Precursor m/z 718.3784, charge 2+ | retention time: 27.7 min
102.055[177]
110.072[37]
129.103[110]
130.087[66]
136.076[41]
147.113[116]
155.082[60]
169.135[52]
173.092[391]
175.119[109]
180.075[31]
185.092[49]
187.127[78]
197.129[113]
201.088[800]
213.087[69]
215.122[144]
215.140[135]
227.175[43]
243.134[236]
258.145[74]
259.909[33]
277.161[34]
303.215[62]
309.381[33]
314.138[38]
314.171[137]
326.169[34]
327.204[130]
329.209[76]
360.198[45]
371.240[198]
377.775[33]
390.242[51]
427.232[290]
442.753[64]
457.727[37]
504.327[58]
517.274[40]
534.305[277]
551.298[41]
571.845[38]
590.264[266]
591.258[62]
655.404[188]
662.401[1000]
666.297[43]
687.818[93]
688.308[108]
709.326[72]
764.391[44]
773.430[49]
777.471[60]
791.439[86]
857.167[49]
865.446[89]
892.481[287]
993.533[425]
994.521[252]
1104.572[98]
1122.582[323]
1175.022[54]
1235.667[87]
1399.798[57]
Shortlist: {"AEIETTEPVYRK": 0.99}
PTMs: none; Molecular formula: C63H102N16O22; Theoretical neutral mass: 1434.7355 Da; Mass error: +4.7 ppm; Explained intensity: 54%; Bond coverage: 7 of 11; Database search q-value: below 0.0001; Protein: Ig-like domain-containing protein (TPHV1_120073, A0A0B7GQT3); Location: 119-130; Measured neutral mass: 1434.742 Da; Order not shown by the fragments: A1-E2, P8-Y10
Explained peaks: 102.055 imm. E, 129.103 y1-H2O, 130.087 y1-NH3, 136.076 imm. Y, 147.113 y1, 169.135 int. PV-CO, 173.092 a2, 197.129 int. PV, 201.088 b2, 215.140 int. EI-CO, 243.134 int. EI, 303.215 y2, 314.171 b3, 326.169 int. EPV, 662.401 y5, 773.430 y6-H2O, 791.439 y6, 993.533 y8, 1104.572 y9-H2O, 1122.582 y9, 1235.667 y10

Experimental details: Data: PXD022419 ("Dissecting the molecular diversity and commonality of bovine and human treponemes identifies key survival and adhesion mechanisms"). Recorded for this sample: material: cell pellet. The protein sample was treated with trypsin for digestion. Run on Q Exactive.